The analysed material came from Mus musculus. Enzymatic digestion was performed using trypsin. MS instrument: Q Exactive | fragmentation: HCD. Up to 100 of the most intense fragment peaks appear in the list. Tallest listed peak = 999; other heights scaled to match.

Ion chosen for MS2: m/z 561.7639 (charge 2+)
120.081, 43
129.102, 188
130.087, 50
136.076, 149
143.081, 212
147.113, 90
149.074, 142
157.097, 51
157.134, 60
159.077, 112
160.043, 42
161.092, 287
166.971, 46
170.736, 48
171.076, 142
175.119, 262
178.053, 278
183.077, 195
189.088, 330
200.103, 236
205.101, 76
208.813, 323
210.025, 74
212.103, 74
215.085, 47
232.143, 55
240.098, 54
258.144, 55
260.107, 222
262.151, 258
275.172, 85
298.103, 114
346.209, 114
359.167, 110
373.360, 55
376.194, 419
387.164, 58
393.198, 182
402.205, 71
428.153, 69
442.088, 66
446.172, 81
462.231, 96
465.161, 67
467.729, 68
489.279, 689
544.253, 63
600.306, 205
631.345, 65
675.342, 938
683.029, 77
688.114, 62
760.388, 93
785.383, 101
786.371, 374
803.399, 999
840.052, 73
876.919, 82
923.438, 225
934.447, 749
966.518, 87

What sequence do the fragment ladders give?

The precursor sits at m/z 561.7639 with charge 2+, so the neutral mass is 1121.513 Da.

The y series goes from the C-terminus, and its starting value is water plus a proton (19.018):
y1 175.119: +156.101 = R
y2 262.151: +87.032 = S
y3 376.194: +114.043 = N
y4 489.279: +113.085 = L/I
y5 675.342: +186.063 = E(+57.02)
y6 803.399: +128.057 = Q
y7 934.447: +131.048 = M
Intact peptide (MH+) less the final y ion: 188.07 = a gap, perhaps G + M, or S + T

That gives [188.07]MQE[+57.0215]LNSR; these steps do not settle the rest. L is written for L/I.

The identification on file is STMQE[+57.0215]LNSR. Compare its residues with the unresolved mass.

188.07: ST, 188.080 by calculation
Peptide mass: 1121.514 Da (calculated).

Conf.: very likely, 90%
Marked peaks: [(175.12, "y1"), (262.15, "y2"), (376.19, "y3"), (489.28, "y4"), (675.34, "y5"), (803.40, "y6"), (402.21, "y6++"), (934.45, "y7"), (467.73, "y7++"), (189.09, "b2"), (359.17, "y3-NH3"), (785.38, "y6-H2O"), (786.37, "y6-NH3"), (393.20, "y6-H2O++"), (171.08, "b2-H2O"), (161.09, "a2"), (260.11, "internal-MQ"), (446.17, "internal-MQE[+57.0215]")]